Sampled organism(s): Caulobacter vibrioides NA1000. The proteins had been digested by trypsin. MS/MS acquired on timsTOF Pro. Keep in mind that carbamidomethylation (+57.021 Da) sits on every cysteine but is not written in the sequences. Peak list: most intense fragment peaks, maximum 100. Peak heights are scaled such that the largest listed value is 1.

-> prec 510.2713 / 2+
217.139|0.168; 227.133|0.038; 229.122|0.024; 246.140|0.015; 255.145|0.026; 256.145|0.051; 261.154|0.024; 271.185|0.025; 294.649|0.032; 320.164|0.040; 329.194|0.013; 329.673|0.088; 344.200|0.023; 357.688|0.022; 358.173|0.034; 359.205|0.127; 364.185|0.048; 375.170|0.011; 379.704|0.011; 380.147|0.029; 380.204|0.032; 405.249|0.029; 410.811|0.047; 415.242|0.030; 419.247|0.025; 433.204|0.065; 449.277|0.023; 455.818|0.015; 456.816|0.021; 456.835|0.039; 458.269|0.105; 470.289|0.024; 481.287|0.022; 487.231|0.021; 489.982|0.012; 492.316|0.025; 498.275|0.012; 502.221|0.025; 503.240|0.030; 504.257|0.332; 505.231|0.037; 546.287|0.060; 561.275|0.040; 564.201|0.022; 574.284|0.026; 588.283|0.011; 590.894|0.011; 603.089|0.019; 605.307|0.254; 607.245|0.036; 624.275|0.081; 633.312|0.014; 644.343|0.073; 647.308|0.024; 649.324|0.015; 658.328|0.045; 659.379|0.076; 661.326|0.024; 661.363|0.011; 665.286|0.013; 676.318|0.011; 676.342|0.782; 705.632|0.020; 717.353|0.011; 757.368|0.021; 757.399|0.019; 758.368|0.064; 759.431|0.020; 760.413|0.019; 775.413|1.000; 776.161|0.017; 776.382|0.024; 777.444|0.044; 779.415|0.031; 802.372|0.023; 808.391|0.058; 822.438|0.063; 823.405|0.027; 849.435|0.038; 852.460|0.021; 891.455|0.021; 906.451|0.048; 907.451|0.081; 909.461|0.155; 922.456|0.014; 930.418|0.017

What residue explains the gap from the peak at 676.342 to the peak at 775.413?
Subtraction gives 99.071, which matches the residue mass of valine (V) (99.068).

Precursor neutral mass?
The m/z less the proton mass (1.00728), all multiplied by 2, is 1018.528 Da.

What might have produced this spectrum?
LMVATPTMR - 0.99

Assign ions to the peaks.
504.257 [y4], 605.307 [y5], 676.342 [y6], 775.413 [y7], 906.451 [y8], 344.200 [b3], 415.242 [b4], 487.231 [y4-NH3], 588.283 [y5-NH3], 658.328 [y6-H2O], 329.673 [y6-H2O²⁺], 757.399 [y7-H2O], 498.275 [b5-H2O], 217.139 [a2]

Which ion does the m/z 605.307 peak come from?
m/z 605.307 = y5; the last 5 residues (TPTMR), charge 1+.

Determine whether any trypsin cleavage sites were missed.
None were missed.

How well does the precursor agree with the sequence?
The mass error is -2.3 ppm, as the calculated m/z is 510.2725.

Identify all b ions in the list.
b3 and b4.